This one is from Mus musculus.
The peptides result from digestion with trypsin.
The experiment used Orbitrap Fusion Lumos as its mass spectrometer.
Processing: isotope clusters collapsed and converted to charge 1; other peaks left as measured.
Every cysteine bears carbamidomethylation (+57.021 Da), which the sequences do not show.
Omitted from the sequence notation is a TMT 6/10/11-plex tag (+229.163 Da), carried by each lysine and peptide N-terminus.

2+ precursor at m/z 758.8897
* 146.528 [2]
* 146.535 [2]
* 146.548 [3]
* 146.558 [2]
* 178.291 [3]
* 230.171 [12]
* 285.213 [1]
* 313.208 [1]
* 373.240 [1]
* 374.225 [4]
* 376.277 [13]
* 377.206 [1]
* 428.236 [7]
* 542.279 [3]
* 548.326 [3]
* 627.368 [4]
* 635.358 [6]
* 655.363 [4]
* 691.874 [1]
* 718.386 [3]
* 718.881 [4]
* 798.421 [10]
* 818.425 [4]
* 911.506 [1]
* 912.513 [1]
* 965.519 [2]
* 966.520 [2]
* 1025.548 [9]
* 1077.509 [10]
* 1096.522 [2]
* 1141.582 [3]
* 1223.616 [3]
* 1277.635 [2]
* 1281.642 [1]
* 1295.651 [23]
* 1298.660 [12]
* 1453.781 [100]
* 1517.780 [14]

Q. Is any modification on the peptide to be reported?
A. Yep: oxidation on M1.

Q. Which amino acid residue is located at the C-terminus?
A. Lysine [K].

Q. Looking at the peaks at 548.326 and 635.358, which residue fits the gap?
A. The gap is 87.032, which matches serine (S), residue mass 87.032.

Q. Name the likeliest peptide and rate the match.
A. M(+15.99)DNIYSGDK [99%]

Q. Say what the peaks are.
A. 230.17 = intact tag; 376.28 = y1; 377.21 = b1; 428.24 = b2-CH4SO; 542.28 = b3-CH4SO; 548.33 = y3; 635.36 = y4; 655.36 = b4-CH4SO; 798.42 = y5; 818.43 = b5-CH4SO; 911.51 = y6; 912.51 = y6 isotope; 1025.55 = y7; 1077.51 = b8-CH4SO